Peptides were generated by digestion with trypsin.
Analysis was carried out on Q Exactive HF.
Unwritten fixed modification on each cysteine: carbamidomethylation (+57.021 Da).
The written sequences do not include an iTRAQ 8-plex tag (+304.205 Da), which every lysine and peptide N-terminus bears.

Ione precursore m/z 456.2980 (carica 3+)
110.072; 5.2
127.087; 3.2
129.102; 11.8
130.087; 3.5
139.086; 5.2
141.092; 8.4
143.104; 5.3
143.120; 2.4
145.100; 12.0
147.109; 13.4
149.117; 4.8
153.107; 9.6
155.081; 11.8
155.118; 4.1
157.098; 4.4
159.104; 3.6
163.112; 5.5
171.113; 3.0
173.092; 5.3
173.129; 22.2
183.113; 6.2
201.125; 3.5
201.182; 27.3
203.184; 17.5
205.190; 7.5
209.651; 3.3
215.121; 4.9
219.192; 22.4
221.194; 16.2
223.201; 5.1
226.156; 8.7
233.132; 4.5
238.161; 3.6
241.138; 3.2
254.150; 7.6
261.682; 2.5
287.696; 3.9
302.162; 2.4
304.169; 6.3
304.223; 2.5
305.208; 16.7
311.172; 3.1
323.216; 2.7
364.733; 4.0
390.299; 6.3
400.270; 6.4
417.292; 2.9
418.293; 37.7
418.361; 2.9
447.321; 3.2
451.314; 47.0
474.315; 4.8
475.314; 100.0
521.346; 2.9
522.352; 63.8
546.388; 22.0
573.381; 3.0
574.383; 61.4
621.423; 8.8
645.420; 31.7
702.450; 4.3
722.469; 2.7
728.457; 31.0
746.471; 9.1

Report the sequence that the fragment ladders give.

Precursor: m/z 456.2980; charge: 3+; neutral mass: 1365.872 Da.

y series from the C-terminal end, starting value H2O + H+ (19.018):
y1 451.314: +432.296 = K(+304.21)
y2 522.352: +71.038 = A
y3 621.423: +99.071 = V
y4 722.469: +101.046 = T
The last y ion falls 644.41 short of MH+, which corresponds to an open gap

Stepping through the b ions from the N-terminus, beginning from a proton (1.007):
b1 418.293: +417.286 = L/I with the terminal +304.21
b2 475.314: +57.021 = G
b3 574.383: +99.069 = V
b4 645.420: +71.037 = A
b5 746.471: +101.051 = T
The whole peptide (MH+ - H2O) lies 602.40 above the last b ion, matching an open gap

The matched peptide is LGVATVAK, calculated mass 1365.881 Da. These steps cannot tell L from I.

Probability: 0.99
Explained peaks: internal GV-CO 129.102, internal AT-H2O 155.081, internal GV 157.098, internal VA 171.113, internal AT 173.092, y_2²⁺ 261.682, a_1 390.299, b_1 418.293, a_2 447.321, y_1 451.314, b_2 475.314, y_2 522.352, a_3 546.388, b_3 574.383, y_3 621.423, b_4 645.420, y_4 722.469, b_5-H2O 728.457, b_5 746.471